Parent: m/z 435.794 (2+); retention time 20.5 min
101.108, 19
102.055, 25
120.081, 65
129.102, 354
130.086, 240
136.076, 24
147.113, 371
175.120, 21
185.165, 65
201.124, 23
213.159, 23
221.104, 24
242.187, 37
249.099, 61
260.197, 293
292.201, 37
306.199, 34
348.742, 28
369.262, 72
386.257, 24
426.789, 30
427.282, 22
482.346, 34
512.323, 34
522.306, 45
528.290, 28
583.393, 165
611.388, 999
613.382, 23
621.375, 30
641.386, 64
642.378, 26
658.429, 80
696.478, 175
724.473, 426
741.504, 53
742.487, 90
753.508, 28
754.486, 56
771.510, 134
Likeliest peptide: VLRLELK, probability 0.99
Modifications: none | Formula: C40H75N11O10 | Explained intensity: 85% | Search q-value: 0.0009 | Taxon: Methanococcus maripaludis | Order not shown by the fragments: none
Peak assignments: {"y1": 147.113, "y2": 260.197, "y5": 658.429, "y6": 771.510, "y6^2+": 386.257, "b2": 213.159, "b3": 369.262, "b4": 482.346, "b5": 611.388, "b5^2+": 306.199, "b6": 724.473, "y1-H2O": 129.102, "y1-NH3": 130.086, "y2-H2O": 242.187, "y6-NH3": 754.486, "a2": 185.165, "a5": 583.393, "a6": 696.478, "precursor-H2O^2+": 426.789, "precursor-NH3^2+": 427.282, "LRLE internal": 512.323, "imm. K": 101.108, "imm. E": 102.055}

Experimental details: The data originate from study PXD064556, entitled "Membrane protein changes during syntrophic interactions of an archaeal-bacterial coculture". Species in the dataset: Nitratidesulfovibrio vulgaris str. Hildenborough and Methanococcus maripaludis S2. Recorded for this sample: treatment: monoculture; material: whole cells; medium: CCMA medium, anaerobic, 37 °C; time: stationary phase. Proteolytic enzyme: trypsin. Mass spectrometer: Orbitrap Exploris 480. Fragmentation method: HCD.